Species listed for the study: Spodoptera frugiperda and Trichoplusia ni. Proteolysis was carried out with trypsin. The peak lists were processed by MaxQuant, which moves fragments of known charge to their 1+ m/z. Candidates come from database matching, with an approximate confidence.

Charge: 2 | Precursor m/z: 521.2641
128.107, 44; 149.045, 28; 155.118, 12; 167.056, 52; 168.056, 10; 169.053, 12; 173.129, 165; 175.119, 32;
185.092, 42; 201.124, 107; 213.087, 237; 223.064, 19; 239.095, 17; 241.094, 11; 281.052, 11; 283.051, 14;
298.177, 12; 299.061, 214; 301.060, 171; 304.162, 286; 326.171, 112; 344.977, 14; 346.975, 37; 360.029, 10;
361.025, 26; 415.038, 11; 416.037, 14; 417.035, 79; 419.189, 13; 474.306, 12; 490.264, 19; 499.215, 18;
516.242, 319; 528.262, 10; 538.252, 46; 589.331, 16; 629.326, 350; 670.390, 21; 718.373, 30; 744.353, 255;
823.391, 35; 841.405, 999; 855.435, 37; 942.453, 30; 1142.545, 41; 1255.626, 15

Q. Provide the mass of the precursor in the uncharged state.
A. It is 1040.514 Da, since (m/z − 1.00728) × 2 gives that value.

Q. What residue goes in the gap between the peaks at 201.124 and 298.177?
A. A gap of 97.053 fits proline (P), residue mass 97.053.

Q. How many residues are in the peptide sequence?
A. The peptide has 9 residues.

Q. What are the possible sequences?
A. VTPDLPDER (0.99)

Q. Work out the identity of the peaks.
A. y1 (175.119); y2 (304.162); y3 (419.189); y4 (516.242); y5 (629.326); y6 (744.353); y7 (841.405); y8 (942.453); b2 (201.124); b3 (298.177); y4-NH3 (499.215); y7-H2O (823.391); a2 (173.129); PD-CO internal (185.092); PD internal (213.087); PDL internal (326.171); PDLPD internal (538.252)

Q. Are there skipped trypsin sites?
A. There are none.